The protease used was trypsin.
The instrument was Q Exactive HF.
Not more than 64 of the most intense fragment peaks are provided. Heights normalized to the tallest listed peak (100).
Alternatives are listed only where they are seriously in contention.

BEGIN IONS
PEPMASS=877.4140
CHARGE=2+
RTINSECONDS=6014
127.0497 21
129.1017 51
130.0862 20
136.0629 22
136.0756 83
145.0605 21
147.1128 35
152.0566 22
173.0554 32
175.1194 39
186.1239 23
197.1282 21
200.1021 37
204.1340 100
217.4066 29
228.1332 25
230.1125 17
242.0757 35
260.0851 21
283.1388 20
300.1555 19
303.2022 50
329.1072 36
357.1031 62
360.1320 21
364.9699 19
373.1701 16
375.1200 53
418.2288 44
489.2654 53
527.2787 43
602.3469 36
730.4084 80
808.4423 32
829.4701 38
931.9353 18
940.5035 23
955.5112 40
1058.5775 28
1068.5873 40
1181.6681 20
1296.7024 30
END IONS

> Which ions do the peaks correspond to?
147.1128 -> y1 +K, 204.1340 -> y2 +G, 303.2022 -> y3 +V, 418.2288 -> y4 +D, 489.2654 -> y5 +A, 602.3469 -> y6 +L, 730.4084 -> y8 +GA, 829.4701 -> y9 +V, 1058.5775 -> y11 +TQ, 173.0554 -> b2 +N[+0.9840]G, 260.0851 -> b3 +S, 129.1017 -> y1-18, 130.0862 -> y1-17, 186.1239 -> y2-18, 940.5035 -> y10-17, 242.0757 -> b3-18, 357.1031 -> b4-18, 145.0605 -> a2, 228.1332 -> internal-QV, 230.1125 -> internal-TQ, 300.1555 -> internal-LAD, 136.0756 -> imm. Y

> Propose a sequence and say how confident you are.
N[+0.9840]GSDYSATQVGALADVGK (prob. 0.98)